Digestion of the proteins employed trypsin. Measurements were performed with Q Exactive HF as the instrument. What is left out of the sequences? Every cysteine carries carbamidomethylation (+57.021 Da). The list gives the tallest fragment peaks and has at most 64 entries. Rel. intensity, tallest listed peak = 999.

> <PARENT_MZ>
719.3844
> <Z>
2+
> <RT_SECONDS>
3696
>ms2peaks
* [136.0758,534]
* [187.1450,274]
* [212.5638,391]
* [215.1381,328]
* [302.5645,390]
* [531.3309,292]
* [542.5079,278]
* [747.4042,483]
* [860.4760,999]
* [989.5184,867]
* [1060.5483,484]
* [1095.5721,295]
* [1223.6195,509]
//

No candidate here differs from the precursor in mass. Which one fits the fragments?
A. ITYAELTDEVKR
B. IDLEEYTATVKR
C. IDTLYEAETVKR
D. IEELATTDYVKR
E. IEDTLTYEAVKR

It is A, ITYAELTDEVKR. Matched b and y ions stand at 7 for A, 0 for B, 0 for C, 0 for D and 0 for E.

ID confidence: 0.99
Annotated peaks:
* 136.0758 = imm(Y)
* 187.1450 = a2
* 215.1381 = b2
* 531.3309 = y4
* 747.4042 = y6
* 860.4760 = y7
* 989.5184 = y8
* 1060.5483 = y9
* 1223.6195 = y10